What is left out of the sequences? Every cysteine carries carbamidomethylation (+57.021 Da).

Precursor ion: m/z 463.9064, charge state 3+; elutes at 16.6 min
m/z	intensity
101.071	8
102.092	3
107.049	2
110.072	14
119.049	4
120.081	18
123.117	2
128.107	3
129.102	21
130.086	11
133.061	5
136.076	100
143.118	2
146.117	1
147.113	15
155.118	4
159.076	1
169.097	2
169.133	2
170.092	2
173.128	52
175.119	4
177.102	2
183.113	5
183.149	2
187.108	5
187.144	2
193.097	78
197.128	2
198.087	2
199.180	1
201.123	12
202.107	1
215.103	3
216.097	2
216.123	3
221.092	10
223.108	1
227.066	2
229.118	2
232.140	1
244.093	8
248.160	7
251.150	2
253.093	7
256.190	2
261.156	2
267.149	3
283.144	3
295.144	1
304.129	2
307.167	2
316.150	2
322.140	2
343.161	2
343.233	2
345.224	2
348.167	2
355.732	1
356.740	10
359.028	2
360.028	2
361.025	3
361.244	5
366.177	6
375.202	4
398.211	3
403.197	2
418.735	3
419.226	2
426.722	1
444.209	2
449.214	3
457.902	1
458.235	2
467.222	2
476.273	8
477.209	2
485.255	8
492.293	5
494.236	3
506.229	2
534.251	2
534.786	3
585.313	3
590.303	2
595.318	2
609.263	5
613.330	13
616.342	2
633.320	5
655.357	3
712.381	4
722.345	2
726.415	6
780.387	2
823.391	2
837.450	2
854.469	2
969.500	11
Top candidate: GYTVDQIHDLTK [99%]
PTMs: none
Formula: C61H96N16O21
Intensity explained: 75%
Bonds covered: 10 of 11
Neutral mass: 1388.697 Da
Residues the ladder does not order: G1-Y2
Ions assigned: 101.071 (immonium Q); 110.072 (immonium H); 129.102 (y1-H2O); 130.086 (y1-NH3); 136.076 (immonium Y); 147.113 (y1); 173.128 (internal TV-CO); 183.113 (internal TV-H2O); 187.108 (internal VD-CO); 193.097 (a2); 201.123 (internal TV); 215.103 (internal VD); 216.097 (internal DQ-CO); 221.092 (b2); 229.118 (internal DL); 244.093 (internal DQ); 248.160 (y2); 251.150 (internal IH); 253.093 (internal HD); 304.129 (b3-H2O); 307.167 (y5++); 316.150 (internal TVD); 322.140 (b3); 343.161 (internal VDQ); 343.233 (y3-H2O); 361.244 (y3); 366.177 (internal IHD); 403.197 (b4-H2O); 418.735 (y7-H2O++); 419.226 (y7-NH3++); 444.209 (internal TVDQ); 457.902 (precursor-H2O+++); 458.235 (precursor-H2O+++ isotope); 467.222 (internal HDLT); 476.273 (y4); 485.255 (y8++); 494.236 (internal DQIH); 506.229 (b9-H2O++); 534.786 (y9++); 585.313 (y10++); 595.318 (y5-H2O); 613.330 (y5); 726.415 (y6); 837.450 (y7-NH3); 854.469 (y7); 969.500 (y8)

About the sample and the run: enzyme=trypsin. Fragmentation: HCD; instrument: Q Exactive.